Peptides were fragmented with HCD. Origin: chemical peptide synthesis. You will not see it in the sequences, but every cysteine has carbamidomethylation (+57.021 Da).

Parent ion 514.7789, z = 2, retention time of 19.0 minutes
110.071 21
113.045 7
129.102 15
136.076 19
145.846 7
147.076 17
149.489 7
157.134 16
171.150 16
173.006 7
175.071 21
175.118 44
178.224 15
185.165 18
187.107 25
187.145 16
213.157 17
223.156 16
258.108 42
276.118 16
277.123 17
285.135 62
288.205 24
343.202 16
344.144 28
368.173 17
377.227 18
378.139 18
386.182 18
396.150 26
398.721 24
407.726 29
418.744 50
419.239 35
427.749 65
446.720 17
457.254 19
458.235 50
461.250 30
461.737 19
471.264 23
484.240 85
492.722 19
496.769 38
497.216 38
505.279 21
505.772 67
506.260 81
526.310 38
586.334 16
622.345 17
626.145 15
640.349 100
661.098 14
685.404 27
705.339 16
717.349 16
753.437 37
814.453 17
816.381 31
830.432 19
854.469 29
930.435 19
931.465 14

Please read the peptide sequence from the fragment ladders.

Neutral mass 1027.543 Da (precursor m/z 514.7789, 2+).

Here is the y series, read from the C-terminus and starting from water plus a proton (19.018):
y1 175.118: +156.100 = R
y2 288.205: +113.087 = L/I
y4 526.310: +238.105 = maybe H + T; order not shown
y5 640.349: +114.039 = N
y6 753.437: +113.088 = L/I
y7 854.469: +101.032 = T
Spacing between the final y ion and MH+: 174.08 = a mass that would fit S + S

The b ions, taken from the N-terminus, build up from a proton (1.007):
b2 175.071: +174.064 = a mass that would fit S + S
b3 276.118: +101.047 = T

These singly charged ions give only part of the sequence: [gap 174.064]TLN[gap 238.105]LR. I and L are not distinguished.

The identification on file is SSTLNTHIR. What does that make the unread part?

The gap of 174.064 is SS, calculated 174.064.
The gap of 238.105 is TH, calculated 238.107.
Its calculated mass is 1027.541 Da, and the precursor gives 1027.543.

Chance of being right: 0.99
Annotation: 110.071 imm(H); 147.076 a2; 175.071 b2; 175.118 y1; 258.108 b3-18; 276.118 b3; 288.205 y2; 377.227 y6^2+; 418.744 y7-18^2+; 419.239 y7-17^2+; 427.749 y7^2+; 471.264 y8^2+; 505.772 parent-18^2+; 506.260 parent-17^2+; 526.310 y4; 622.345 y5-18; 640.349 y5; 753.437 y6; 854.469 y7